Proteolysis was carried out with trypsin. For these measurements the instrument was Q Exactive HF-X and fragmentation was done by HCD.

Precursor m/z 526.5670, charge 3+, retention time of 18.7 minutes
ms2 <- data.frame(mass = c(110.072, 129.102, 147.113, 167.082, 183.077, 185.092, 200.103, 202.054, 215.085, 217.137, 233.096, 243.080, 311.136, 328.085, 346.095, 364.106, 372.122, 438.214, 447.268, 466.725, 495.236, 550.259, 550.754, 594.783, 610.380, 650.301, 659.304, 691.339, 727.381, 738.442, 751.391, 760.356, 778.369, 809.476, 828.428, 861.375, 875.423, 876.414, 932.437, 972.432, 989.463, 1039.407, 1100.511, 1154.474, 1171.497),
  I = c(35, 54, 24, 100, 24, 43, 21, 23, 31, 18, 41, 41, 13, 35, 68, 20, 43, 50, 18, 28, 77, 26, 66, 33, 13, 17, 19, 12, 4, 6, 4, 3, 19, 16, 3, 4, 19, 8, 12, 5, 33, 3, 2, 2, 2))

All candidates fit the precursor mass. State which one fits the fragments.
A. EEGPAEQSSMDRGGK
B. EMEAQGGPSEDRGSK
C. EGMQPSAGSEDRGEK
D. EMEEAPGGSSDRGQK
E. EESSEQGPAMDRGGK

Selected: B, EMEAQGGPSEDRGSK.

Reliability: 99%
Ions assigned: y1-H2O+ 129.102, y1+ 147.113, internal PS-H2O 167.082, internal PS 185.092, internal AQ 200.103, a2+ 233.096, b2-H2O+ 243.080, b3-H2O+ 372.122, y8++ 438.214, y4+ 447.268, y9++ 466.725, y10++ 495.236, y11-H2O++ 550.259, y11-NH3++ 550.754, y12++ 594.783, y13-H2O++ 650.301, y13++ 659.304, y6+ 691.339, y7-H2O+ 760.356, y7+ 778.369, y8+ 875.423, y9+ 932.437, y10-NH3+ 972.432, y10+ 989.463